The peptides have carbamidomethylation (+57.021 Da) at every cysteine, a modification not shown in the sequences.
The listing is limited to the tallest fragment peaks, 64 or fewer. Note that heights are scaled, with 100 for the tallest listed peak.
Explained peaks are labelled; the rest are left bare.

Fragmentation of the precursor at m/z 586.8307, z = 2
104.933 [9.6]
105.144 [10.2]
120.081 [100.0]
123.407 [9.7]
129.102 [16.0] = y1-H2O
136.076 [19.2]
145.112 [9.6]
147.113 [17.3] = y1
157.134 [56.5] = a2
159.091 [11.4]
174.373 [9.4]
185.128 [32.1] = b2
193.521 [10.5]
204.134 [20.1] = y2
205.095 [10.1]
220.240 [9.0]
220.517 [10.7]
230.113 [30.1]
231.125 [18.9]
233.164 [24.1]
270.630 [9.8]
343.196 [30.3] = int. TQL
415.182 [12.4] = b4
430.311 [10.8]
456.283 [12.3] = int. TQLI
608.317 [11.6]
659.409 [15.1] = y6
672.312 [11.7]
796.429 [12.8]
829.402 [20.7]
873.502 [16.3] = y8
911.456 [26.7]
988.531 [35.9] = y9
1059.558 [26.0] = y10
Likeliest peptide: IADDVTQLIGK
Match probability: 99%
Mods: none; Elemental formula: C51H89N13O18; Theoretical neutral mass: 1171.6449 Da; Error: +1.7 ppm; Matched intensity: 42%; Precursor neutral mass: 1171.647 Da; Peptide ends: one end was not made by the enzyme

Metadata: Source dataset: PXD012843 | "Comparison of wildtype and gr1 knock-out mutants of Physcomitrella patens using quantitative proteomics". Sampled organism(s): Physcomitrium patens. Experimental condition: material: protonema; treatment: low light; mixed genotypes: wild type background (plastid roGFP2 sensor line) and gr1 knockout. The peptides result from digestion with trypsin. Precursors were fragmented using HCD; instrument: Q Exactive.